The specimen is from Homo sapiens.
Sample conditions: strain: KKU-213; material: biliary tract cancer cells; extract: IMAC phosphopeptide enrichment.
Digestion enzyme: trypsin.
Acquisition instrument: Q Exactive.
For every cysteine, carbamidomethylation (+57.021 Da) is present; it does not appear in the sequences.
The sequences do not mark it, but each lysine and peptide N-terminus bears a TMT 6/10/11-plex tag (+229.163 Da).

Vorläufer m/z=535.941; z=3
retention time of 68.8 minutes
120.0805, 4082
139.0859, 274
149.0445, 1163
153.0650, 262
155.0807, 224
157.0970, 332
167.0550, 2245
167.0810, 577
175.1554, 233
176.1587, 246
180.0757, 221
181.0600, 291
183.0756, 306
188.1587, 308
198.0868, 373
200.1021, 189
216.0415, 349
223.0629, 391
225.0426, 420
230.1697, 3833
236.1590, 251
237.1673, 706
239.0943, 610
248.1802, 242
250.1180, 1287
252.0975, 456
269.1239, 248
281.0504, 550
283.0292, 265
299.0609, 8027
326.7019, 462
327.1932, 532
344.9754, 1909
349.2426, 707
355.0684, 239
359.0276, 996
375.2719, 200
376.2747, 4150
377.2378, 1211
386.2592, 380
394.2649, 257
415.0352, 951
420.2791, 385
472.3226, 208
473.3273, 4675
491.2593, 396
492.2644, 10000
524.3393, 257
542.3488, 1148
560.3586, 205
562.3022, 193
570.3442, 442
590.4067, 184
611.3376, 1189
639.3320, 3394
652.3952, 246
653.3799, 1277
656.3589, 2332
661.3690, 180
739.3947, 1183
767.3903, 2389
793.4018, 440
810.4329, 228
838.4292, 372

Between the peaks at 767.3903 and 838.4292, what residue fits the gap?
Subtraction gives 71.0389, which matches the residue mass of alanine (A) (71.0371).

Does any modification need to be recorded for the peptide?
Yes, it bears phosphorylation on S7.

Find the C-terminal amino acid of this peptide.
Lysine [K].

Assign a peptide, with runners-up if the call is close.
FDFQAQS[Phospho]PK - very strong

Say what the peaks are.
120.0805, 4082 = imm(F)
139.0859, 274 = unknown
149.0445, 1163 = unknown
153.0650, 262 = unknown
155.0807, 224 = unknown
157.0970, 332 = unknown
167.0550, 2245 = unknown
167.0810, 577 = unknown
175.1554, 233 = unknown
176.1587, 246 = unknown
180.0757, 221 = unknown
181.0600, 291 = unknown
183.0756, 306 = unknown
188.1587, 308 = unknown
198.0868, 373 = unknown
200.1021, 189 = int(QA)
216.0415, 349 = unknown
223.0629, 391 = unknown
225.0426, 420 = unknown
230.1697, 3833 = intact tag
236.1590, 251 = unknown
237.1673, 706 = y(2)²⁺
239.0943, 610 = unknown
248.1802, 242 = unknown
250.1180, 1287 = unknown
252.0975, 456 = unknown
269.1239, 248 = unknown
281.0504, 550 = unknown
283.0292, 265 = unknown
299.0609, 8027 = unknown
326.7019, 462 = unknown
327.1932, 532 = unknown
344.9754, 1909 = unknown
349.2426, 707 = a(1)
355.0684, 239 = unknown
359.0276, 996 = unknown
375.2719, 200 = unknown
376.2747, 4150 = y(1)
377.2378, 1211 = b(1)
386.2592, 380 = unknown
394.2649, 257 = unknown
415.0352, 951 = unknown
420.2791, 385 = unknown
472.3226, 208 = unknown
473.3273, 4675 = y(2)
491.2593, 396 = unknown
492.2644, 10000 = b(2)
524.3393, 257 = unknown
542.3488, 1148 = y(3)-H3PO4
560.3586, 205 = unknown
562.3022, 193 = unknown
570.3442, 442 = unknown
590.4067, 184 = unknown
611.3376, 1189 = a(3)
639.3320, 3394 = b(3)
652.3952, 246 = unknown
653.3799, 1277 = unknown
656.3589, 2332 = unknown
661.3690, 180 = unknown
739.3947, 1183 = a(4)
767.3903, 2389 = b(4)
793.4018, 440 = unknown
810.4329, 228 = a(5)
838.4292, 372 = b(5)

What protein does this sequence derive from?
Vinexin (SORBS3, O60504), residues 389 to 397.